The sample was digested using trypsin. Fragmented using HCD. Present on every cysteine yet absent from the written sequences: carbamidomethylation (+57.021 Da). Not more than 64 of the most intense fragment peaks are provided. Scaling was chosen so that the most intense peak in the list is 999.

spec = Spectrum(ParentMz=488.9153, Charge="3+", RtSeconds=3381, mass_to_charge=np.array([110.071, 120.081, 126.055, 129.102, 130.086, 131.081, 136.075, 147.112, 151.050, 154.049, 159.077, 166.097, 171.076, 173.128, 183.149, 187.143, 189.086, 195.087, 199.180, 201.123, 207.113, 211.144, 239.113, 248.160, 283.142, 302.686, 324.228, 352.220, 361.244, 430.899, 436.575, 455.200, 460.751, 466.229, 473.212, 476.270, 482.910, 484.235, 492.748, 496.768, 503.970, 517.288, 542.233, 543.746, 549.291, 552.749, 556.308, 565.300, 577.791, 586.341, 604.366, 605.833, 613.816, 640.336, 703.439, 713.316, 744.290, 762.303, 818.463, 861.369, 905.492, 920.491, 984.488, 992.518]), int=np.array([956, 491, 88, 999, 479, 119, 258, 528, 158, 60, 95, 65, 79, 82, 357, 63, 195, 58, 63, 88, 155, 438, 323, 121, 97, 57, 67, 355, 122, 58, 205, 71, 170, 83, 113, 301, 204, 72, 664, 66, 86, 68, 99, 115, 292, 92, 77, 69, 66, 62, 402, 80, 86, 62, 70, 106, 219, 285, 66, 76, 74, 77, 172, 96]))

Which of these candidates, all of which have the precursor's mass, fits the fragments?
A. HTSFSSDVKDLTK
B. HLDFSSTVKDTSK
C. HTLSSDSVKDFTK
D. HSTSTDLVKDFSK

A: HTSFSSDVKDLTK. Matched b and y ions: 18 for A, 1 for B, 4 for C and 2 for D.

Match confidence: very strong, 99%
Fragment ions: y1 at 147.11, y2 at 248.16, y3 at 361.24, y4 at 476.27, y5 at 604.37, y5²⁺ at 302.69, y6 at 703.44, y6²⁺ at 352.22, y7 at 818.46, y8 at 905.49, y9 at 992.52, y9²⁺ at 496.77, y11²⁺ at 613.82, b2 at 239.11, b4 at 473.21, b7 at 762.30, b8 at 861.37, b10²⁺ at 552.75, y1-H2O at 129.10, y1-NH3 at 130.09, b4-H2O at 455.20, b5-H2O at 542.23, b7-H2O at 744.29, b10-H2O²⁺ at 543.75, parent-H2O³⁺ at 482.91, int. TS-H2O at 171.08, int. TS at 189.09, immonium H at 110.07, immonium F at 120.08